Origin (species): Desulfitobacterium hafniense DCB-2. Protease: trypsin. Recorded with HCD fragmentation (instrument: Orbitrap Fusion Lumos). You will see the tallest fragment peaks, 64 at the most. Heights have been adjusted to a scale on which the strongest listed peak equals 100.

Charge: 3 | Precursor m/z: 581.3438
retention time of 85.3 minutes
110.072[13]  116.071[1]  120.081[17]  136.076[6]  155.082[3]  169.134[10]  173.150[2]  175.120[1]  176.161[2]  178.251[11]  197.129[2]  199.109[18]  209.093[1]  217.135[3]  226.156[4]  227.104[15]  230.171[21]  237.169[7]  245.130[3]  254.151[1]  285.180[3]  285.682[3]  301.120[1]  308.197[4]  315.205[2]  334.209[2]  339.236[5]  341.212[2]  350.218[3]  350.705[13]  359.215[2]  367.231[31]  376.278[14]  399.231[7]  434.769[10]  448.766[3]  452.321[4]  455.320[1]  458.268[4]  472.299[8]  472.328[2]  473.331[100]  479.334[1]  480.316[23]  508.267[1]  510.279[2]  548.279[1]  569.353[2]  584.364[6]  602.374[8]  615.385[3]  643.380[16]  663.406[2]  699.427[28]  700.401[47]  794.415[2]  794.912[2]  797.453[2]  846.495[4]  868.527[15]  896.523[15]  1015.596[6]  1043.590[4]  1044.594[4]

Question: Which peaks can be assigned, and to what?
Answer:
y_1 +K[+229.1629] 376.278
y_2 +P 473.331
y_2^2 237.169
y_3 +E 602.374
y_4 +P 699.427
y_4^2 350.218
y_5 +F 846.495
b_1 +[+229.1629]-H 367.231
b_2 +L 480.316
b_3 +Y 643.380
b_4 +G 700.401
b_4^2 350.705
b_5 +P 797.453
b_5^2 399.231
b_6 +V 896.523
b_6^2 448.766
b_7 +F 1043.590
y_2-18 455.320
y_3-18 584.364
y_4-18^2 341.212
a_1 339.236
a_2 452.321
a_3 615.385
a_6 868.527
a_7 1015.596
GP internal 155.082
PV-28 internal 169.134
PV internal 197.129
PE-28 internal 199.109
PE-18 internal 209.093
FP-28 internal 217.135
PE internal 227.104
FP internal 245.130
GPV internal 254.151
immonium H 110.072
immonium F 120.081
immonium Y 136.076
intact tag 230.171
b_7+i 1044.594

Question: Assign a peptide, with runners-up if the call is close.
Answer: [+229.1629]-HLYGPVFPEPK[+229.1629] - confident, 99%

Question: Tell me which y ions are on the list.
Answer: y1, y2, y3, y4 and y5.

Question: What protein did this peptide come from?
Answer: Tryptophan--tRNA ligase (Dhaf_3426, B8FPL2), residues 170 to 180.